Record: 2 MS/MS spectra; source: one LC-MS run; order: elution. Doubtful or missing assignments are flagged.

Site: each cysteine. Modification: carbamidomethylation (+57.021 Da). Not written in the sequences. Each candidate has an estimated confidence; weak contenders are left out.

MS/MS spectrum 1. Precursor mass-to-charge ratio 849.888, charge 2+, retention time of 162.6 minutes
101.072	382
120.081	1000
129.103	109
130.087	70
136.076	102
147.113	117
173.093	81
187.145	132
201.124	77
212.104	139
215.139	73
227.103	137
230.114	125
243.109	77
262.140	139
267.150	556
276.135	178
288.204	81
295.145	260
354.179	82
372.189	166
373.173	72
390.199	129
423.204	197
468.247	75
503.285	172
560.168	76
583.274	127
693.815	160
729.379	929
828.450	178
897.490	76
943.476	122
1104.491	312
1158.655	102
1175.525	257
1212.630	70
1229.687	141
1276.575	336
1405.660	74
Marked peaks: y(1) = 147.113, y(2) = 262.140, y(3) = 390.199, y(4) = 503.285, y(6) = 729.379, y(7) = 828.450, y(8) = 943.476, b(2) = 295.145, b(3) = 423.204, y(1)-H2O = 129.103, y(1)-NH3 = 130.087, y(3)-H2O = 372.189, y(3)-NH3 = 373.173, y(12)-NH3 2+ = 693.815, a(2) = 267.150, internal TA = 173.093, internal QT-H2O = 212.104, internal PE = 227.103, internal QT = 230.114, internal FQ = 276.135, internal PELQ = 468.247, internal PELQD = 583.274, immonium Q = 101.072, immonium F = 120.081
Best match: FFQTACDVPELQDK as its M+1 isotope
P(correct): 0.65
Alternatives: FFQ(+0.98)TACDVPELQDK (confidence 0.25)
Protein's organism: Homo sapiens
Observed mass: 1697.761 Da (M+1 peak)

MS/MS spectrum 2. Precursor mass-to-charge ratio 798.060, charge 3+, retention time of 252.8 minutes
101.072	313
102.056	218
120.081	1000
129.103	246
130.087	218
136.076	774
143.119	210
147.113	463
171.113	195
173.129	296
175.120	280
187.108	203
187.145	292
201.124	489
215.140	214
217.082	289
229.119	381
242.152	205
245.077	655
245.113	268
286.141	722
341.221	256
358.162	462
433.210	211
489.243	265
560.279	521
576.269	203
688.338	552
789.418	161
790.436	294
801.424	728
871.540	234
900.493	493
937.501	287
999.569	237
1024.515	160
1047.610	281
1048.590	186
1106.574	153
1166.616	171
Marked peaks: y(1) = 175.120, y(4) = 489.243, y(5) = 560.279, y(6) = 688.338, y(7) = 801.424, y(8) = 900.493, y(9) = 999.569, b(2) = 245.077, b(3) = 358.162, b(5) = 576.269, a(2) = 217.082, internal LQ = 242.152, internal VLQ = 341.221, immonium Q = 101.072, immonium E = 102.056, immonium F = 120.081
Best match: DELFALEQSCAQVVLQAANER as its M+1 isotope
P(correct): 0.90
Alternatives: none
Protein's organism: Homo sapiens
Observed mass: 2391.158 Da (M+1 peak)
Order taken from the database: D1-E2, F4-A5, L6-Q12, A18-E20

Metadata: Material from Homo sapiens was analysed. Sample conditions: material: cells; extract: HLA class I bound peptides (immunoprecipitation); fraction: SCX fraction 1. Note that fragmentation was by HCD.